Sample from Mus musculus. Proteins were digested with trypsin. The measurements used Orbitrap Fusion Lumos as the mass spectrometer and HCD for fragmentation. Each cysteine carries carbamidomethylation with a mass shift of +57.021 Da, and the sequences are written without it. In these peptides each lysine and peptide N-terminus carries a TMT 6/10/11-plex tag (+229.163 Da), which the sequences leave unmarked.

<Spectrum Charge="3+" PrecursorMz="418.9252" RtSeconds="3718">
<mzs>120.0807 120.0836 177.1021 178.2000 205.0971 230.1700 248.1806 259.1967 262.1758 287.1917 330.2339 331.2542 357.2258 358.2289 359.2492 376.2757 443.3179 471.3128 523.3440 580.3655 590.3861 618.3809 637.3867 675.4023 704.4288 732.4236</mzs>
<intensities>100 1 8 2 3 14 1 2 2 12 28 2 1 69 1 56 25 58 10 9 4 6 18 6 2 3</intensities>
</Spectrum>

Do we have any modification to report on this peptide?
No, nothing to report.

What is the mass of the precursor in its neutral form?
1253.754 Da = 3 × (m/z − 1.00728).

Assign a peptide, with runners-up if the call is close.
GAIFGGFK (prob. 0.99)

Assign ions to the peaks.
immonium F 120.0807, int FG-28 177.1021, int FG 205.0971, intact tag 230.1700, a1 259.1967, y2(2+) 262.1758, b1 287.1917, a2 330.2339, b2 358.2289, y1-17 359.2492, y1 376.2757, a3 443.3179, b3 471.3128, y2 523.3440, y3 580.3655, a4 590.3861, b4 618.3809, y4 637.3867, b5 675.4023, a6 704.4288, b6 732.4236

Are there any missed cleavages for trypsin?
Count: 0.

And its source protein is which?
Alcohol dehydrogenase 1 (Adh1, P00329), residues 317 to 324.

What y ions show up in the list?
y1, y2, y3 and y4.